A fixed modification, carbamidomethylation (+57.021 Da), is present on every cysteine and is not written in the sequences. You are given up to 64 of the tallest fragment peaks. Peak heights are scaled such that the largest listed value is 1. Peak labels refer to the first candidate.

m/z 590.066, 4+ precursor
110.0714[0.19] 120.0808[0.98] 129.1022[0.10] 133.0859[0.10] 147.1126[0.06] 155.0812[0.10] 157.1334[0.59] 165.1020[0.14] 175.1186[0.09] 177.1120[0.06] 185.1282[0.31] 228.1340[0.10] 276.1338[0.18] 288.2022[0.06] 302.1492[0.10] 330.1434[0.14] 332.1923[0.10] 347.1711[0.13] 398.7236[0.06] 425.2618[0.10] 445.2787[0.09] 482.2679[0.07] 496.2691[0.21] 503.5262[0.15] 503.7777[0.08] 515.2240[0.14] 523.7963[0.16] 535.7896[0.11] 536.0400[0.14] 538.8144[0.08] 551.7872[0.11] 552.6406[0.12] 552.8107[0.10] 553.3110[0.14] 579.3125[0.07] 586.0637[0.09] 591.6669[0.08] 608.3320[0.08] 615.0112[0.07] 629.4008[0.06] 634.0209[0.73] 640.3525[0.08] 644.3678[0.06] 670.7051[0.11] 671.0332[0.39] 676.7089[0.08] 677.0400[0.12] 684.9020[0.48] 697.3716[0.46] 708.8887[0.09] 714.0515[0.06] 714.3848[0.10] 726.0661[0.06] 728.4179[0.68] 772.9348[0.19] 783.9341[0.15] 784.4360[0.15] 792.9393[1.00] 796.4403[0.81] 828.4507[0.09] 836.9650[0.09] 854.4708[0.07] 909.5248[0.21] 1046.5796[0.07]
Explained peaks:
- 175.1186: y1
- 288.2022: y2
- 425.2618: y3
- 640.3525: y5
- 697.3716: y6
- 796.4403: y7
- 398.7236: y7++
- 909.5248: y8
- 1046.5796: y9
- 523.7963: y9++
- 644.3678: y11++
- 708.8887: y12++
- 772.9348: y13++
- 836.9650: y14++
- 615.0112: y16+++
- 634.0209: y17+++
- 676.7089: y18+++
- 330.1434: b3
- 515.2240: b5
- 579.3125: y10-NH3++
- 828.4507: y14-NH3++
- 155.0812: a2
- 302.1492: a3
- 228.1340: int. VQ
- 276.1338: int. FQ
- 347.1711: int. AFQ
- 110.0714: imm. H
- 120.0808: imm. F
- 677.0400: y18+++ M+1
Peptide candidates:
1. [-17.0265]-QAFQGAVQKELQHIVGSQHIR (99%)
Mods: cyclisation to pyroglutamate on the N-terminus
Calculated mass: 2356.2400 Da
Bond coverage: 15 of 20
From protein: Tumor necrosis factor ligand superfamily member 11 (TNFSF11, O14788)
Measured neutral mass: 2356.235 Da
Order not fixed by the main ion series: Q1-F3, A6-V7, L11-Q12, S17-Q18

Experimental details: Species sampled: Homo sapiens. Protease used: trypsin. The technique used to fragment the peptides was HCD.